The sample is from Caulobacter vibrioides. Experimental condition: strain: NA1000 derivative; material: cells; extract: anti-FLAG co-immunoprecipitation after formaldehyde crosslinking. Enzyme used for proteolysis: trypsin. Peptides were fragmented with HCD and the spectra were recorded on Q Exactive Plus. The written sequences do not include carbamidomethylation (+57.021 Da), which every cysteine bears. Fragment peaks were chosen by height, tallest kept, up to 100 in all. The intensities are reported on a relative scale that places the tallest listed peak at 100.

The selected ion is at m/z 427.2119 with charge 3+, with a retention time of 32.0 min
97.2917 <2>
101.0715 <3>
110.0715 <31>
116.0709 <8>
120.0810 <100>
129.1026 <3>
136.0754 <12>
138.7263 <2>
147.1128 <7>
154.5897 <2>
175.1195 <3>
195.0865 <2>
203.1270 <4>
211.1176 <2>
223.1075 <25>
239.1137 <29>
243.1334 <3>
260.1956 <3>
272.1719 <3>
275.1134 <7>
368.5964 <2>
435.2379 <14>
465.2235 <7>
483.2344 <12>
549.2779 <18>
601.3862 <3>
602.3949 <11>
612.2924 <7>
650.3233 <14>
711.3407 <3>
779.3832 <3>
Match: HTPFFTNYRP
Conf.: secure
PTMs: none
Molecular formula: C61H82N16O15
Monoisotopic mass: 1278.6146 Da
Mass error: -0.5 ppm
Explained intensity: 75%
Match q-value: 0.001
Protein match: Elongation factor Tu (tufA, Q99QM0)
Location: 322-331
Neutral mass: 1278.614 Da
Stretches of unproven order: H1-T2, P3-F4
What each peak is: 116.07 y1, 272.17 y2, 435.24 y3, 549.28 y4, 650.32 y5, 239.11 b2, 483.23 b4, 779.38 y6-H2O, 465.22 b4-H2O, 612.29 b5-H2O, 211.12 a2, 110.07 imm H, 120.08 imm F, 136.08 imm Y